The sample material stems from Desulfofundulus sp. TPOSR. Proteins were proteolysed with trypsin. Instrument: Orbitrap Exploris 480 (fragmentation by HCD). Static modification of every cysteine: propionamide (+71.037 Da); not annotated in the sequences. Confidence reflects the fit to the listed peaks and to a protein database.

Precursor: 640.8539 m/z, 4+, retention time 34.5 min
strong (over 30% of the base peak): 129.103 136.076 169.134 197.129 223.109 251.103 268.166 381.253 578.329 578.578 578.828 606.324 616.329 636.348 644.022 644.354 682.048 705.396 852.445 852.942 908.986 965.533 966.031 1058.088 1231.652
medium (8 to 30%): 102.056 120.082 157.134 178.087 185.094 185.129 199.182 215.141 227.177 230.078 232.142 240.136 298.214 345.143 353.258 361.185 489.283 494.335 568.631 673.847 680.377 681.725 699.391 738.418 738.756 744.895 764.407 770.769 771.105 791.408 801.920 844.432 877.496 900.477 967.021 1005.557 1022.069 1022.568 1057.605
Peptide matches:
1. YSPVAILLTNEKPEGALQFKEGR: 99%
Mods: none
Precursor mass error: +6.6 ppm
Intensity explained: 86%
Protein: Uncharacterized conserved protein, DUF169 family (SAMN02745219_02339, A0A1M6IIP1)
Measured neutral mass: 2559.386 Da
Residues the ladder does not order: Y1-S2, P13-E14, G15-A16, G22-R23
Fragment matches: imm(E) at 102.06; imm(F) at 120.08; imm(Y) at 136.08; internal AI-CO at 157.13; internal PV-CO at 169.13; internal SP at 185.09; internal AI at 185.13; internal PV at 197.13; internal IL-CO at 199.18; internal LT at 215.14; a2 at 223.11; internal IL at 227.18; y2 at 232.14; b2 at 251.10; internal PVA at 268.17; internal AIL at 298.21; internal TNE at 345.14; y3 at 361.19; internal PVAI at 381.25; y4 at 489.28; internal PVAIL at 494.34; y15+++ at 568.63; y21++++ at 578.33; y21++++ isotope at 578.58; y21++++ 2nd isotope at 578.83; y16+++ at 606.32; y11++ at 616.33; y5 at 636.35; y17+++ at 644.02; y17+++ isotope at 644.35; y12++ at 680.38; y19+++ at 705.40; y20+++ at 738.42; y20+++ isotope at 738.76; y13++ at 744.90; y6 at 764.41; y21+++ at 770.77; y21+++ isotope at 771.11; y14++ at 801.92; y15++ at 852.45; y15++ isotope at 852.94; y7 at 877.50; y16-NH3++ at 900.48; y16++ at 908.99; y17++ at 965.53; y17++ isotope at 966.03; y9 at 1005.56; y18++ at 1022.07; y18++ isotope at 1022.57; y11 at 1231.65